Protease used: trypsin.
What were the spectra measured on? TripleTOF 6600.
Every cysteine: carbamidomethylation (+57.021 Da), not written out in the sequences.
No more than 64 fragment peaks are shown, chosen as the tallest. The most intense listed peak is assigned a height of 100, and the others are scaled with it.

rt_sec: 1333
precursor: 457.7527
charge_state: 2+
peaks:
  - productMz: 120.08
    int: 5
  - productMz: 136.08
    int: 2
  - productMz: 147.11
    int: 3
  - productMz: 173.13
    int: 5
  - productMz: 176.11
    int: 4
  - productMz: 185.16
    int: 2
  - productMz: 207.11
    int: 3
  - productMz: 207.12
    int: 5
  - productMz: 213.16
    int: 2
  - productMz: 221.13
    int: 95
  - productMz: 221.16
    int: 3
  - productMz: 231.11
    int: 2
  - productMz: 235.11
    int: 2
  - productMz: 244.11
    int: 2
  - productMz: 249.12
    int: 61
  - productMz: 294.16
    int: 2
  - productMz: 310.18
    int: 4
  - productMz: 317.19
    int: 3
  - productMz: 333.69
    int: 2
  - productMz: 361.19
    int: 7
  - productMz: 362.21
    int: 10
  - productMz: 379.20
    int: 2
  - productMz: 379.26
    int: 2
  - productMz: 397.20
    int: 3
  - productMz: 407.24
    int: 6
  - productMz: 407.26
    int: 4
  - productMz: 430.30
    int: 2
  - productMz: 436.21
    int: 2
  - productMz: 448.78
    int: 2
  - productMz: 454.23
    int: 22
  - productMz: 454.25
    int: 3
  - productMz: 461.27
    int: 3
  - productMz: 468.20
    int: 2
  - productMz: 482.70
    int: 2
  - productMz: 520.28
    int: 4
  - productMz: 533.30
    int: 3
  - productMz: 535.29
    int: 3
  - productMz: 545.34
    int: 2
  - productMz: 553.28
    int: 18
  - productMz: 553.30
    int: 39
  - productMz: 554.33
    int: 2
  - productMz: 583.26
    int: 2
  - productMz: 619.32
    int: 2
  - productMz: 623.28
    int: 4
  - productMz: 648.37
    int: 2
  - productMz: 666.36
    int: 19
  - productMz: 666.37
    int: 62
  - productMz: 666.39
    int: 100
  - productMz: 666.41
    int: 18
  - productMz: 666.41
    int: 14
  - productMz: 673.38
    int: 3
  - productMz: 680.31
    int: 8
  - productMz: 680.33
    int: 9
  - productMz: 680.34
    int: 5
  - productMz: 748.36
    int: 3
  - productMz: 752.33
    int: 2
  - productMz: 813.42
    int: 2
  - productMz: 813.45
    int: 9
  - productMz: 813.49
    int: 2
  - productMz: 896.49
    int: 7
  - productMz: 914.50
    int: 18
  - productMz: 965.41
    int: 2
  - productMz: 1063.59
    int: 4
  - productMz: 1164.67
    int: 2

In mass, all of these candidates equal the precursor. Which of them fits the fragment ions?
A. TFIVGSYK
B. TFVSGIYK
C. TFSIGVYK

Best fit: A
Number of matched b and y ions: 12 for A, 7 for B and 7 for C.

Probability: 0.99
Labelled peaks: y6 (666.39), a2 (221.13), b2 (249.12), y5 (553.30), y4 (454.23), parent (914.50), b3 (362.21), y7 (813.45), y7^2 (407.24), Imm-F (120.08), y2 (310.18), y5-H2O (535.29), y3 (397.20), y1 (147.11), b4 (461.27), int. IV (213.16), y4-H2O (436.21), y6^2 (333.69), y3-H2O (379.20), Imm-Y (136.08), int. IV-CO (185.16), y6-H2O (648.37), b2-H2O (231.11)